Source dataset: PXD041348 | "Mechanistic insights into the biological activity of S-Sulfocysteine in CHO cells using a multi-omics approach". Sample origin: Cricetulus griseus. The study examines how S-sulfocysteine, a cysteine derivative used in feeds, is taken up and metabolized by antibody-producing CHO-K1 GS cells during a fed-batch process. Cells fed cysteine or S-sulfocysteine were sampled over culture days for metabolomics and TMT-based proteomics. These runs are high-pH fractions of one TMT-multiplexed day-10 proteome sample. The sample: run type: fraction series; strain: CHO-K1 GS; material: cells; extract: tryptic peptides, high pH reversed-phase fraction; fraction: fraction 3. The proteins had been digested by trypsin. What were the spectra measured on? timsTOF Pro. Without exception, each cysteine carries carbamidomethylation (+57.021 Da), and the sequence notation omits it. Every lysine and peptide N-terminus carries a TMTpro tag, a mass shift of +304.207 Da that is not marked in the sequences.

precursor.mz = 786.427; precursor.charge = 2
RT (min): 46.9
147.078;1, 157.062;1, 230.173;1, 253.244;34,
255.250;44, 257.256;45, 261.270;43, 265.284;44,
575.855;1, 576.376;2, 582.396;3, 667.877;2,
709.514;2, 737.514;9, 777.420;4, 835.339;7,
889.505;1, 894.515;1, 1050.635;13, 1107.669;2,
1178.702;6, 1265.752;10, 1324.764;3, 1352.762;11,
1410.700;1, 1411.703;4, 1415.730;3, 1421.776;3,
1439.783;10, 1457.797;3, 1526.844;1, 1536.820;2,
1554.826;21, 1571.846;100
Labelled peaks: 667.877 -> b8-H2O++, 709.514 -> a1, 737.514 -> b1, 777.420 -> precursor-H2O++, 835.339 -> y9, 1050.635 -> b4, 1107.669 -> b5, 1178.702 -> b6, 1265.752 -> b7, 1324.764 -> a8, 1352.762 -> b8, 1421.776 -> b9-H2O, 1439.783 -> b9, 1571.846 -> precursor
ID: KPTDGASSSN
Est. probability: 99%
Could also be: n/a
Modifications: only the fixed ones; Elemental formula: C53[13C]14H112N14[15N]4O24; Bonds covered: 7 of 9; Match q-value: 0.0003; Protein: Nuclear autoantigenic sperm protein (Nasp, A0A8C2QDE0); Residues: 680-689; Taxon: Cricetulus griseus; Neutral mass: 1570.839 Da